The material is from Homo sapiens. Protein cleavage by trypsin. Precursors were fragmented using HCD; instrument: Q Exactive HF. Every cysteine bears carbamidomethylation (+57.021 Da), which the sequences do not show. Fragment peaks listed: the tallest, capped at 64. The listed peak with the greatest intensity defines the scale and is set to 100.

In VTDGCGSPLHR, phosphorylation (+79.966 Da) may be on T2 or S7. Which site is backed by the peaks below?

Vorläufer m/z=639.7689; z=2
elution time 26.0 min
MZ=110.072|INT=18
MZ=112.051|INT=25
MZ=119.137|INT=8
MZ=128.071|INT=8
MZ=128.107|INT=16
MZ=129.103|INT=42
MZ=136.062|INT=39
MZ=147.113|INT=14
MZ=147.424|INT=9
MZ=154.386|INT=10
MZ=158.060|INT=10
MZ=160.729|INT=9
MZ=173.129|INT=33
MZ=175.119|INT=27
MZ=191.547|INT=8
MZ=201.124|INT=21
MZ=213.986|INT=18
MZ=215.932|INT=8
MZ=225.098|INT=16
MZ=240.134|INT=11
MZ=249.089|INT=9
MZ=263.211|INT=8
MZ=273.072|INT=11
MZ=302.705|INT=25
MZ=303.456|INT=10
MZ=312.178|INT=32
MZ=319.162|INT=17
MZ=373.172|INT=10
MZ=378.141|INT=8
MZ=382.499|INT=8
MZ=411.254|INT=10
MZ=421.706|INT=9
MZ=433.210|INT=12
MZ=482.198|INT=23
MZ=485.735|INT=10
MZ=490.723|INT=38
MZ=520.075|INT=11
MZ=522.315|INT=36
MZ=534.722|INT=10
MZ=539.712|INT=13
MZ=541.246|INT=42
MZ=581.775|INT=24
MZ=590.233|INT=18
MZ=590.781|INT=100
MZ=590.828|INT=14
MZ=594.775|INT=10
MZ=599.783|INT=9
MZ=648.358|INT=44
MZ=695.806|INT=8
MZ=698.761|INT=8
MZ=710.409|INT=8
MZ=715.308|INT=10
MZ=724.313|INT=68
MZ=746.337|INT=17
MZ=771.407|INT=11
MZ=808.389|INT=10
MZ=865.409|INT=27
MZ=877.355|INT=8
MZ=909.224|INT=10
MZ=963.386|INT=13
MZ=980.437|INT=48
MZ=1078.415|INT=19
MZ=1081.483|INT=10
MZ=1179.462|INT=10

It is on S7, making the peptide VTDGCGS[Phospho]PLHR. The fragment evidence, b2 at 201.124, y8^2 at 482.198 and y9 at 1078.415, agrees with S7 but not with T2.

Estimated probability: 0.99
Fragment matches: 110.072 imm(H), 173.129 a2, 175.119 y1, 201.124 b2, 312.178 y2, 373.172 b4, 378.141 internal-S[Phospho]PL, 433.210 y8-H3PO4^2, 482.198 y8^2, 490.723 y9-H3PO4^2, 522.315 y4, 539.712 y9^2, 541.246 y10-H3PO4^2, 590.781 prec-H3PO4^2, 648.358 y6-H3PO4, 746.337 y6, 808.389 y7-H3PO4, 865.409 y8-H3PO4, 963.386 y8, 980.437 y9-H3PO4, 1078.415 y9, 1081.483 y10-H3PO4, 1179.462 y10